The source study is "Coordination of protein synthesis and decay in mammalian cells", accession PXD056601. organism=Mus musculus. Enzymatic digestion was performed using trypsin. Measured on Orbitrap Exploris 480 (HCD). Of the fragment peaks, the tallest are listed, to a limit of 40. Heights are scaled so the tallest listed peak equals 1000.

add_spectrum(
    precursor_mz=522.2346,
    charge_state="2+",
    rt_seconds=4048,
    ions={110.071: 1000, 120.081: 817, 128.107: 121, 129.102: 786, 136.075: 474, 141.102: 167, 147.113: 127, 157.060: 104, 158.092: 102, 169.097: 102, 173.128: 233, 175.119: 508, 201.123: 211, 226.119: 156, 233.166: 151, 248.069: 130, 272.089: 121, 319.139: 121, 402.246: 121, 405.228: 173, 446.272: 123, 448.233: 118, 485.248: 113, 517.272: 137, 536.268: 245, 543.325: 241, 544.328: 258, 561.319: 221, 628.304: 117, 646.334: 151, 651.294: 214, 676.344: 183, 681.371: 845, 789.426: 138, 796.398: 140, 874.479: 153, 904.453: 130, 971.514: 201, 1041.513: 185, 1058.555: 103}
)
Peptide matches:
  SC[+57.0215]DPVFYR (0.99)
Monoisotopic mass: 1042.4542 Da
Explained intensity: 32%
Bonds covered: 4 of 7
Protein's organism: Mus musculus
Neutral mass: 1042.455 Da
Order not fixed by the main ion series: S1-C2, P4-V5, F6-Y7
Explained peaks: immonium F at 120.081, immonium Y at 136.075, y1-NH3 at 158.092, y1 at 175.119, b2 at 248.069, y3 at 485.248, y5 at 681.371, y6 at 796.398
Probably mixed in: HDLDLIC[+57.0215]R [z=2] - y3 at 448.233, y4 at 561.319, y5 at 676.344, y6 at 789.426, y7 at 904.453